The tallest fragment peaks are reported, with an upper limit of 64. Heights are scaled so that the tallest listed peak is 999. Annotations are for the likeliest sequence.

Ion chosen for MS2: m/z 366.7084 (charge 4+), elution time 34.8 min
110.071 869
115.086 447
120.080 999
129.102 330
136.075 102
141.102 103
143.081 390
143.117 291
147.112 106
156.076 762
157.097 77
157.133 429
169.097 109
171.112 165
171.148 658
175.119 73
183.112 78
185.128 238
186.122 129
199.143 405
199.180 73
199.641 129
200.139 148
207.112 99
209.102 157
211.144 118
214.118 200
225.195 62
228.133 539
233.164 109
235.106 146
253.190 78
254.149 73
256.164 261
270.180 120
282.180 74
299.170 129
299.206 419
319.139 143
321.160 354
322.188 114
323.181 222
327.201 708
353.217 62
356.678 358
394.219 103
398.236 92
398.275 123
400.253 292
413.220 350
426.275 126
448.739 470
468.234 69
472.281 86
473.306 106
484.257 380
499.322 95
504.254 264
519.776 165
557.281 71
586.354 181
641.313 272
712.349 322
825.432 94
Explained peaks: 156.076: y1, 319.139: y2, 504.254: y3, 641.313: y4, 321.160: y4++, 712.349: y5, 356.678: y5++, 825.432: y6, 413.220: y6++, 448.739: y7++, 484.257: y8++, 519.776: y9++, 199.143: b2, 270.180: b3, 327.201: b4, 171.148: a2, 299.206: a4, 115.086: int(AA-CO), 129.102: int(GV-CO), 143.081: int(AA), 143.117: int(VA-CO), 157.097: int(GV), 157.133: int(AL-CO), 171.112: int(VA), 185.128: int(AL), 209.102: int(AH), 214.118: int(AAA), 228.133: int(VAG), 256.164: int(AAL), 299.170: int(AGVA), 322.188: int(LAH), 323.181: int(HK(cam)), 394.219: int(AHK(cam)), 557.281: int(AHK(cam)Y), 110.071: immonium H, 136.075: immonium Y
First choice: VVAGVAAALAHK(cam)YH
Assignment confidence: 50%
Competing matches: VVAGVAAALAH(cam)KYH (confidence 35%)
These differ only in where the modification sits.

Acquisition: Sample details: material: lung. The protease used was trypsin. Ions fragmented via HCD.